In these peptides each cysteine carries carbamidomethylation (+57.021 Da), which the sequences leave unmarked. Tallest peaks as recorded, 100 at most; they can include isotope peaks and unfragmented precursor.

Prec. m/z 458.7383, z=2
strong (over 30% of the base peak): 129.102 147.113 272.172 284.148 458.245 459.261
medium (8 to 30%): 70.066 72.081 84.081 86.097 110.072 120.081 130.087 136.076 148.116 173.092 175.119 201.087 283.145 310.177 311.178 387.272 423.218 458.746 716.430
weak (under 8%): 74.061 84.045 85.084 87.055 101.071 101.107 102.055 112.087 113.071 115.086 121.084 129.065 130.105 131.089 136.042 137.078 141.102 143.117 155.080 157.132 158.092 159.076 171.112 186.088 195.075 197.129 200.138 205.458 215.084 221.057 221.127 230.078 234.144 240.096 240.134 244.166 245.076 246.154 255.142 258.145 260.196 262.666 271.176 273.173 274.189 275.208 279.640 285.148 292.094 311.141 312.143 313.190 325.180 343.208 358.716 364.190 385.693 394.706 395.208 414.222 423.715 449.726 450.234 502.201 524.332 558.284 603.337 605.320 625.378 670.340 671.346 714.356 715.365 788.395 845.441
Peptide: AGM[Dioxidation]THIVR
Confidence in the match: probable, 90%
Modified residues: dioxidation on M3
Molecular formula: C37H65N13O12S
Calculated mass: 915.4596 Da
Error: +2.6 ppm
Intensity explained: 18%
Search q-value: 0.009
Source protein: Large ribosomal subunit protein uL3 (RPL3, P39023)
Order not shown by the fragments: none
Ion assignments: 175.119 (y1), 86.097 (immonium L/I), 423.218 (y7^2), 72.081 (immonium V), 387.272 (y3), 110.072 (immonium H), 524.332 (y4), 625.378 (y5), 274.189 (y2), 313.190 (y5^2), 101.071 (a2), 129.065 (b2), 292.094 (b3), 394.706 (y6^2), 74.061 (immonium T), 262.666 (y4^2), 112.087 (immonium R-NH3), 788.395 (y6), 158.092 (y1-NH3), 449.726 (precursor-H2O^2), 395.208 (y6^2+i), 845.441 (y7)

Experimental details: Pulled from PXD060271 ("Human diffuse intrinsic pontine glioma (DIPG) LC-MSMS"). The biological source of the sample is Homo sapiens. Sample conditions: material: cells; extract: anti-Flag immunoprecipitation. The protease used was trypsin. Mass spectrometer Q Exactive HF, fragmentation HCD.